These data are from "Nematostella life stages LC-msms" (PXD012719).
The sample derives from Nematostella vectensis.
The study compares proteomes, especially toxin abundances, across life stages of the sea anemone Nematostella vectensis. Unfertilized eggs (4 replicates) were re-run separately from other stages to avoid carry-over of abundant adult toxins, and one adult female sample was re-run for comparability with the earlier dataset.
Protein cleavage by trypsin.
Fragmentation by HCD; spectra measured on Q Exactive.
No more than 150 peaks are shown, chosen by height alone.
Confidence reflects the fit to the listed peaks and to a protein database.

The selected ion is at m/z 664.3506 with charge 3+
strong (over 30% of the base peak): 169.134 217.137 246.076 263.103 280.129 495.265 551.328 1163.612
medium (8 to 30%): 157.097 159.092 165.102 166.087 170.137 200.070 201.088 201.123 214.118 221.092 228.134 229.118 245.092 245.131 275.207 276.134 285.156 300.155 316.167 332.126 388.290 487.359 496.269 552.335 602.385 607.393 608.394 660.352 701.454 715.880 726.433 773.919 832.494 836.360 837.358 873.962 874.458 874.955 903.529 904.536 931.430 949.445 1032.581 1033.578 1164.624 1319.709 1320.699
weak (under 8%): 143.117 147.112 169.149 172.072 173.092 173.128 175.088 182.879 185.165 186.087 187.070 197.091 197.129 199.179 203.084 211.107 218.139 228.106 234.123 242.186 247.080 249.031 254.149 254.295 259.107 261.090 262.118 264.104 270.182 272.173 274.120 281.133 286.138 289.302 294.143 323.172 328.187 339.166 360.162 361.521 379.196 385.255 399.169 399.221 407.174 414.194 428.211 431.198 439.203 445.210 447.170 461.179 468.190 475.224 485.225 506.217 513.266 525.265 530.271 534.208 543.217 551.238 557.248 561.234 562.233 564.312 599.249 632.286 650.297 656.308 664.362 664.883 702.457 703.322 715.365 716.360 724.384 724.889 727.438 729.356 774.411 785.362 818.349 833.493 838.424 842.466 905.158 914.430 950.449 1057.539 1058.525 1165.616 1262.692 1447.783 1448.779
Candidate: LMAEVQGVMEAMVDVLKK, 0.99
Modified residues: none | Elemental formula: C86H151N21O26S3 | Precursor mass error: -0.1 ppm | Explained intensity: 32% | Bond coverage: 16 of 17 | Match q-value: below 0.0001 | Residues whose order the peaks leave open: L1-M2
Fragment annotation: y1 (147.11), y2 (275.21), y3 (388.29), y4 (487.36), y5 (602.39), y6 (701.45), y7 (832.49), y8 (903.53), y9 (1032.58), y10 (1163.61), y11 (1262.69), y12 (1319.71), y12²⁺ (660.35), y13²⁺ (724.38), y14²⁺ (773.92), y16²⁺ (873.96), b2 (245.13), b3 (316.17), b4 (445.21), b7 (729.36), a2 (217.14), internal-VQG (285.16), internal-AEV (300.16), internal-DVL (328.19), internal-MAE (332.13), internal-EVQG (414.19), internal-AEVQ (428.21), a2+i (218.14), y6+i (702.46), y13²⁺+i (724.89), y7+i (833.49), y16²⁺+i (874.46), y16²⁺+2i (874.96), y8+i (904.54), y9+i (1033.58), y10+i (1164.62)